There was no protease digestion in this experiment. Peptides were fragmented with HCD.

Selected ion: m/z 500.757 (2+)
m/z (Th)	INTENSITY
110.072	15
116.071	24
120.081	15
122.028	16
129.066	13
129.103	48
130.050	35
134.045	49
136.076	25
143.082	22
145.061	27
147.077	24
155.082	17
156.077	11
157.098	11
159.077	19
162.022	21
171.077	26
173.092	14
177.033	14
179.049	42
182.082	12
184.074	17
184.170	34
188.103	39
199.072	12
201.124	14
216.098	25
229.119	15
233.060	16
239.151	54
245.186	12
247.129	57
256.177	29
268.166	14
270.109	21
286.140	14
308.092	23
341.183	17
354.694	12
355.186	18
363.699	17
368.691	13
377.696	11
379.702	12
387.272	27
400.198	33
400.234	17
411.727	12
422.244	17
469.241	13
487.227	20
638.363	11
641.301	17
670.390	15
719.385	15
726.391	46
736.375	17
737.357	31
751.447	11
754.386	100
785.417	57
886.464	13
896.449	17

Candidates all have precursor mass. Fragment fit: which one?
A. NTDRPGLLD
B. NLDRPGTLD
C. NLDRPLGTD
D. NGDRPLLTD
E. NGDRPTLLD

Option A: NTDRPGLLD. Matched ions (b and y): 10 for A, 5 for B, 2 for C, 2 for D and 6 for E.

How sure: 99%
Peaks accounted for: 134.045 [y1] | 188.103 [a2] | 199.072 [b2-NH3] | 216.098 [b2] | 229.119 [y2-H2O] | 247.129 [y2] | 268.166 [int. PGL] | 368.691 [b7-H2O²⁺] | 377.696 [b7²⁺] | 487.227 [b4] | 641.301 [b6] | 670.390 [y6] | 726.391 [a7] | 736.375 [b7-H2O] | 737.357 [b7-NH3] | 754.386 [b7] | 785.417 [y7] | 886.464 [y8]